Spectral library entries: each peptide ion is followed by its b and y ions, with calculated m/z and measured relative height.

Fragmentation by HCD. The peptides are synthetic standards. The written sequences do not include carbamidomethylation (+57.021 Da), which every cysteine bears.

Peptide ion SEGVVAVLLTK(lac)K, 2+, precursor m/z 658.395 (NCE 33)
{147.113, 16} y1
{217.082, 58} b2
{274.103, 85} b3
{347.229, 29} y2
{373.172, 33} b4
{448.277, 44} y3
{472.240, 5} b5
{543.277, 6} b6
{561.361, 33} y4
{642.346, 3} b7
{674.445, 46} y5
{773.513, 41} y6
{844.550, 78} y7
{943.619, 100} y8
{1042.687, 5} y9
{1099.708, 32} y10

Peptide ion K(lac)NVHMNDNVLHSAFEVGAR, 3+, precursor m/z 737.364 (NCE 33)
{175.119, 15} y1
{246.156, 2} y2
{303.178, 7} y3
{315.166, 25} b2
{375.201, 2} y7^2
{398.692, 1} b6^2
{402.246, 14} y4
{414.235, 14} b3
{456.206, 6} b7^2
{487.246, 32} y9^2
{513.227, 22} b8^2
{531.289, 8} y5
{543.788, 5} y10^2
{551.294, 13} b4
{562.761, 8} b9^2
{650.344, 5} y12^2
{678.357, 19} y6
{682.334, 9} b5
{687.833, 8} b11^2
{731.349, 11} b12^2
{749.394, 35} y7
{764.879, 6} y14^2
{766.867, 2} b13^2
{796.377, 5} b6
{830.399, 14} y15^2
{836.426, 100} y8
{898.928, 22} y16^2
{904.923, 2} b15^2
{911.404, 14} b7
{948.463, 4} y17^2
{973.485, 73} y9
{1005.484, 2} y18^2
{1025.447, 36} b8
{1086.569, 26} y10
{1124.515, 34} b9
{1185.637, 3} y11
{1237.599, 33} b10
{1299.680, 4} y12
{1374.658, 2} b11
{1414.707, 1} y13
{1528.750, 5} y14
{1659.791, 2} y15

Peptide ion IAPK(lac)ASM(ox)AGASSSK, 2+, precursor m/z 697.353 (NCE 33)
{185.128, 9} b2
{234.145, 7} y2
{321.177, 8} y3
{556.766, 8} y11^2
{605.293, 100} y12^2
{607.305, 9} y7
{640.811, 6} y13^2
{912.409, 31} y10
{1112.525, 8} y11
{1209.578, 13} y12

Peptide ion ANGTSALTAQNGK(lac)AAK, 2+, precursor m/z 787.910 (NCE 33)
{147.113, 11} y1
{186.087, 14} b2
{218.150, 10} y2
{243.109, 12} b3
{289.187, 13} y3
{344.156, 3} b4
{430.235, 2} y8^2
{431.188, 2} b5
{489.303, 6} y4
{502.226, 3} b6
{546.325, 17} y5
{615.310, 2} b7
{660.367, 21} y6
{787.394, 51} b9
{788.426, 100} y7
{859.463, 51} y8
{960.511, 98} y9
{1073.595, 50} y10
{1144.632, 29} y11
{1231.664, 35} y12
{1332.712, 4} y13
{1389.733, 6} y14

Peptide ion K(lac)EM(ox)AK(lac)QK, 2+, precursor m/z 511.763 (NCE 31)
{147.113, 71} y1
{275.171, 32} y2
{330.166, 67} b2
{347.184, 6} y5^2
{374.681, 6} b5^2
{411.705, 1} y6^2
{475.287, 25} y3
{477.201, 35} b3
{546.325, 47} y4
{548.238, 23} b4
{693.360, 100} y5
{748.355, 12} b5
{822.403, 44} y6
{876.413, 9} b6